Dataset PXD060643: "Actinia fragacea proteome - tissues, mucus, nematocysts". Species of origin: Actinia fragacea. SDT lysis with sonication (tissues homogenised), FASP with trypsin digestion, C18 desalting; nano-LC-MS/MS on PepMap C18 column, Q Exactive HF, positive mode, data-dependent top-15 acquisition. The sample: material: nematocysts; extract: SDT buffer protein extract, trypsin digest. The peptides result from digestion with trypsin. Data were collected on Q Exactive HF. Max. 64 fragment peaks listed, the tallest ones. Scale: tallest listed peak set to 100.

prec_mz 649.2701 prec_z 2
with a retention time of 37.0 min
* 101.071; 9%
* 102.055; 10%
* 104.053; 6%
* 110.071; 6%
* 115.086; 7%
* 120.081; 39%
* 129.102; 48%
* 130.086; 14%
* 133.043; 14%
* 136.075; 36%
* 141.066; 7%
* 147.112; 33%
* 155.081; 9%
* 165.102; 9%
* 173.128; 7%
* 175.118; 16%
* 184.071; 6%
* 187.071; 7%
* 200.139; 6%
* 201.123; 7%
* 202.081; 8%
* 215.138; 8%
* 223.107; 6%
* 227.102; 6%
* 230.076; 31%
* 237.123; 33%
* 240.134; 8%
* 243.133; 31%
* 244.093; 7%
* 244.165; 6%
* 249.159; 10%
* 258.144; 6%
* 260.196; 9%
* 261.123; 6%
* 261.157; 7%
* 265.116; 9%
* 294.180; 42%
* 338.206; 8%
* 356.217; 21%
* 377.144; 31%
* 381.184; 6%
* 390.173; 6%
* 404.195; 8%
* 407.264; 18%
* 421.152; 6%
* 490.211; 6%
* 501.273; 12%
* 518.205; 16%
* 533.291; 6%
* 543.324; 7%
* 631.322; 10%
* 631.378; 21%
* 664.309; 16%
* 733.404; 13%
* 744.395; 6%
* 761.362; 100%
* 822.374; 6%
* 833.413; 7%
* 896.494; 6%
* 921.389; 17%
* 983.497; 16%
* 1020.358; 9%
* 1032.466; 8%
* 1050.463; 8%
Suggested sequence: NDFC[Carbamidomethyl]PPYC[Carbamidomethyl]PK, confident, 99%
PTMs: carbamidomethylation on C4 and carbamidomethylation on C8; Calculated mass: 1296.5267 Da; Precursor mass error: -0.8 ppm; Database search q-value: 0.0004; Measured neutral mass: 1296.526 Da
Labelled peaks: 147.112: y1 | 244.165: y2 | 404.195: y3 | 664.309: y5 | 761.362: y6 | 381.184: y6++ | 921.389: y7 | 230.076: b2 | 377.144: b3 | 129.102: y1-H2O | 130.086: y1-NH3 | 202.081: a2 | 421.152: int PYC[Carbamidomethyl] | 518.205: int C[Carbamidomethyl]PPY | 120.081: F immonium | 133.043: C(cam) immonium | 136.075: Y immonium